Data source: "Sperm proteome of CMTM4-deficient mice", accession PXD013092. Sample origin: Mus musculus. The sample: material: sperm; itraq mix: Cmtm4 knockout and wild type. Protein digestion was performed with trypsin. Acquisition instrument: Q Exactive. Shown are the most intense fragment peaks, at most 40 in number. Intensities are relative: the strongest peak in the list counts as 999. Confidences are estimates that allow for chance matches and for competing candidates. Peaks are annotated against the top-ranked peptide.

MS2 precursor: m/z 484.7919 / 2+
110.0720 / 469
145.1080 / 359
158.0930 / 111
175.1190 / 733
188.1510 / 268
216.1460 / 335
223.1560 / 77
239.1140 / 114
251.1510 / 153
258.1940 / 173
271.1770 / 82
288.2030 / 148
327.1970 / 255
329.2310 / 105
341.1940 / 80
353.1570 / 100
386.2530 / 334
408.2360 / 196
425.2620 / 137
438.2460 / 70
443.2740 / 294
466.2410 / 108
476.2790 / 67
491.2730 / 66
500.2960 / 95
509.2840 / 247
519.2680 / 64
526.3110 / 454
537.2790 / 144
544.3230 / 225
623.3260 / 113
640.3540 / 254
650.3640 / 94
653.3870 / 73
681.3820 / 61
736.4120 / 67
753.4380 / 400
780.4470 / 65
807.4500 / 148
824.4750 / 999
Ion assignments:
| m/z | ion |
|---|---|
| 110.0720 | imm H |
| 145.1080 | whole tag |
| 158.0930 | y1-NH3 |
| 175.1190 | y1 |
| 188.1510 | a1 |
| 216.1460 | b1 |
| 223.1560 | int(HL-CO) |
| 239.1140 | int(TH) |
| 251.1510 | int(HL) |
| 271.1770 | y2-NH3 |
| 288.2030 | y2 |
| 329.2310 | b2 |
| 341.1940 | b5^2 |
| 353.1570 | int(NTH) |
| 408.2360 | y3-NH3 |
| 425.2620 | y3 |
| 443.2740 | b3 |
| 466.2410 | int(LNTH) |
| 476.2790 | precursor-NH3^2 |
| 509.2840 | y4-NH3 |
| 526.3110 | y4 |
| 544.3230 | b4 |
| 623.3260 | y5-NH3 |
| 640.3540 | y5 |
| 653.3870 | a5 |
| 681.3820 | b5 |
| 736.4120 | y6-NH3 |
| 753.4380 | y6 |
Call: [iTRAQ4plex]-ALNTHLR [0.99]
Elemental formula: C39[13C]3H73N14[15N]O11
Calculated monoisotopic mass: 967.5685 Da
Precursor mass error: +0.8 ppm
Bond coverage: 6 of 6
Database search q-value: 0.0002
Protein: Probable D-lactate dehydrogenase, mitochondrial (Ldhd, Q7TNG8)
Species: Mus musculus
Precursor neutral mass: 967.569 Da